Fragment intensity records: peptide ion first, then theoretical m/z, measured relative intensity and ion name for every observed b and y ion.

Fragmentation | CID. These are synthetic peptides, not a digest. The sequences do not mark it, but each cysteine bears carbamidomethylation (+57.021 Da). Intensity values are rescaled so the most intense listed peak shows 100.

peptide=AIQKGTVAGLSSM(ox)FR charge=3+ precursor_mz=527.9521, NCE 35
<peaks>
175.119 | 3 "y1"
185.128 | 5 "b2"
221.145 | 1 "b4 2+"
235.115 | 1 "y3 2+"
249.655 | 1 "b5 2+"
278.631 | 1 "y4 2+"
300.179 | 1 "b6 2+"
313.187 | 9 "b3"
322.147 | 47 "y5 2+"
322.187 | 47 "y2"
349.713 | 2 "b7 2+"
378.689 | 11 "y6 2+"
385.232 | 12 "b8 2+"
407.200 | 15 "y7 2+"
413.743 | 13 "b9 2+"
441.282 | 5 "b4"
442.718 | 17 "y8 2+"
469.223 | 20 "y3"
470.285 | 100 "b10 2+"
492.253 | 9 "y9 2+"
498.303 | 3 "b5"
513.801 | 44 "b11 2+"
556.255 | 49 "y4"
557.317 | 19 "b12 2+"
571.287 | 3 "y11 2+"
599.351 | 3 "b6"
630.834 | 40 "b13 2+"
635.335 | 3 "y12 2+"
643.287 | 97 "y5"
698.420 | 15 "b7"
699.364 | 30 "y13 2+"
704.369 | 15 "b14 2+"
756.371 | 7 "y6"
769.457 | 17 "b8"
813.392 | 15 "y7"
826.478 | 33 "b9"
884.429 | 3 "y8"
939.562 | 8 "b10"
983.498 | 1 "y9"
1026.594 | 1 "b11"
1260.662 | 1 "b13"
</peaks>

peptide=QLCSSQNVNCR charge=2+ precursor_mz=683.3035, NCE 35
<peaks>
242.150 | 5 "b2"
335.150 | 28 "y2"
402.181 | 9 "b3"
439.201 | 6 "y7 2+"
449.193 | 100 "y3"
489.213 | 5 "b4"
548.261 | 23 "y4"
562.732 | 19 "y9 2+"
576.245 | 3 "b5"
619.274 | 41 "y10 2+"
662.304 | 48 "y5"
704.303 | 4 "b6"
790.362 | 29 "y6"
818.346 | 2 "b7"
877.394 | 23 "y7"
917.415 | 16 "b8"
964.427 | 34 "y8"
1031.458 | 6 "b9"
1124.457 | 17 "y9"
1237.541 | 1 "y10"
</peaks>

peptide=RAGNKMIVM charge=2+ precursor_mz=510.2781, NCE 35
<peaks>
150.058 | 3 "y1"
200.109 | 1 "b4 2+"
228.146 | 2 "b2"
249.127 | 24 "y2"
264.156 | 1 "b5 2+"
285.167 | 1 "b3"
329.676 | 6 "b6 2+"
362.211 | 3 "y3"
368.198 | 1 "y6 2+"
386.218 | 35 "b7 2+"
396.709 | 1 "y7 2+"
399.210 | 12 "b4"
432.228 | 1 "y8 2+"
435.753 | 100 "b8 2+"
493.251 | 5 "y4"
527.305 | 19 "b5"
621.346 | 1 "y5"
658.345 | 25 "b6"
735.389 | 1 "y6"
771.429 | 54 "b7"
792.411 | 1 "y7"
863.448 | 1 "y8"
870.498 | 4 "b8"
</peaks>

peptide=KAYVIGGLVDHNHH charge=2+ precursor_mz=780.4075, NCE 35
<peaks>
293.136 | 4 "y2"
345.203 | 9 "b7 2+"
363.203 | 5 "b3"
407.179 | 7 "y3"
436.212 | 1 "y7 2+"
451.279 | 1 "b9 2+"
462.271 | 21 "b4"
464.723 | 1 "y8 2+"
493.234 | 2 "y9 2+"
544.237 | 46 "y4"
549.776 | 5 "y10 2+"
575.355 | 39 "b5"
577.322 | 2 "b11 2+"
599.310 | 4 "y11 2+"
632.377 | 14 "b6"
634.343 | 5 "b12 2+"
659.264 | 24 "y5"
680.841 | 33 "y12 2+"
689.398 | 25 "b7"
702.873 | 100 "b13 2+"
716.360 | 33 "y13 2+"
758.333 | 27 "y6"
802.482 | 18 "b8"
871.417 | 8 "y7"
901.551 | 24 "b9"
928.438 | 25 "y8"
985.460 | 81 "y9"
1016.578 | 74 "b10"
1098.544 | 46 "y10"
1153.636 | 12 "b11"
1197.612 | 11 "y11"
1267.679 | 14 "b12"
1360.676 | 3 "y12"
1404.738 | 36 "b13"
1431.713 | 1 "y13"
</peaks>

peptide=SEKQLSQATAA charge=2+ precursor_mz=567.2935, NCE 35
<peaks>
161.092 | 2 "y2"
217.082 | 5 "b2"
262.140 | 9 "y3"
333.177 | 14 "y4"
337.179 | 1 "b6 2+"
345.177 | 9 "b3"
401.209 | 1 "b7 2+"
436.727 | 5 "b8 2+"
459.256 | 10 "y9 2+"
461.235 | 14 "y5"
473.235 | 12 "b4"
487.251 | 50 "b9 2+"
522.770 | 100 "b10 2+"
523.777 | 4 "y10 2+"
548.267 | 49 "y6"
586.320 | 49 "b5"
661.352 | 6 "y7"
673.352 | 12 "b6"
789.410 | 8 "y8"
801.410 | 26 "b7"
872.447 | 26 "b8"
917.505 | 13 "y9"
973.495 | 37 "b9"
1044.532 | 1 "b10"
1046.548 | 1 "y10"
</peaks>

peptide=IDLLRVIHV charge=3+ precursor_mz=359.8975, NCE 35
<peaks>
118.086 | 1 "y1"
128.076 | 1 "y2 2+"
229.118 | 9 "b2"
234.152 | 1 "y4 2+"
255.145 | 1 "y2"
306.197 | 1 "b5 2+"
312.203 | 1 "y5 2+"
342.202 | 1 "b3"
368.745 | 4 "y6 2+"
412.274 | 1 "b7 2+"
425.287 | 40 "y7 2+"
455.286 | 1 "b4"
467.298 | 2 "y4"
480.803 | 6 "b8 2+"
482.801 | 100 "y8 2+"
611.388 | 1 "b5"
623.399 | 1 "y5"
710.456 | 1 "b6"
736.483 | 1 "y6"
823.540 | 1 "b7"
849.567 | 1 "y7"
</peaks>

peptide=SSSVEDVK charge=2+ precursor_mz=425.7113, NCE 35
<peaks>
147.113 | 5 "y1"
175.071 | 16 "b2"
246.181 | 10 "y2"
262.103 | 2 "b3"
295.163 | 1 "y5 2+"
338.679 | 6 "y6 2+"
361.172 | 9 "b4"
361.208 | 9 "y3"
382.195 | 2 "y7 2+"
490.214 | 13 "b5"
490.251 | 13 "y4"
589.319 | 5 "y5"
605.241 | 100 "b6"
676.351 | 26 "y6"
704.310 | 2 "b7"
763.383 | 1 "y7"
</peaks>